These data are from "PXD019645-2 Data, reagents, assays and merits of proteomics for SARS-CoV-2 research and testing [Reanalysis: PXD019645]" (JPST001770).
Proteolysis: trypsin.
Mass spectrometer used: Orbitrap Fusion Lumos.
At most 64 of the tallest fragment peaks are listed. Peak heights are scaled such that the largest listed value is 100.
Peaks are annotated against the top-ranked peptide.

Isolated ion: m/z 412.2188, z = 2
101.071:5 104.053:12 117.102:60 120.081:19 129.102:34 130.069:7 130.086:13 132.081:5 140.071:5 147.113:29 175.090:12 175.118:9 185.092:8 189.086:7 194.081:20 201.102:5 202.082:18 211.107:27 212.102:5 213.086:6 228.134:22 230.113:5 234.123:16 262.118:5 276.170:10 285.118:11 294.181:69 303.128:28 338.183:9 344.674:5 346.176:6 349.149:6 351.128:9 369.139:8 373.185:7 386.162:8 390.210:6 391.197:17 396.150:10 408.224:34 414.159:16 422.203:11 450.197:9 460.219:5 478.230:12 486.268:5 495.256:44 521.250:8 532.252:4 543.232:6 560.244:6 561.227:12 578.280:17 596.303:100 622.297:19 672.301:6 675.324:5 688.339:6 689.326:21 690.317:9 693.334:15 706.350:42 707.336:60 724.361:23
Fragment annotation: Imm-Q = 101.07; Imm-F = 120.08; y1-H2O+ = 129.10; y1-NH3+ = 130.09; y1+ = 147.11; int TS = 189.09; int SN = 202.08; b2-NH3+ = 211.11; int QT-H2O = 212.10; b2+ = 228.13; int QT = 230.11; int NF-CO = 234.12; int NF = 262.12; y2-H2O+ = 276.17; int TSN-H2O = 285.12; y2+ = 294.18; int TSN = 303.13; int SNF = 349.15; y3-H2O+ = 390.21; y3-NH3+ = 391.20; y3+ = 408.22; int TSNF = 450.20; y4-NH3+ = 478.23; y4+ = 495.26; y5+ = 596.30; y6-H2O+ = 706.35; y6-NH3+ = 707.34; y6+ = 724.36
First choice: VQTSNFK
Conf.: 99%
Molecular formula: C36H58N10O12 | Error: -0.6 ppm | Explained intensity: 64% | Bonds covered: 6 of 6 | Observed mass: 822.423 Da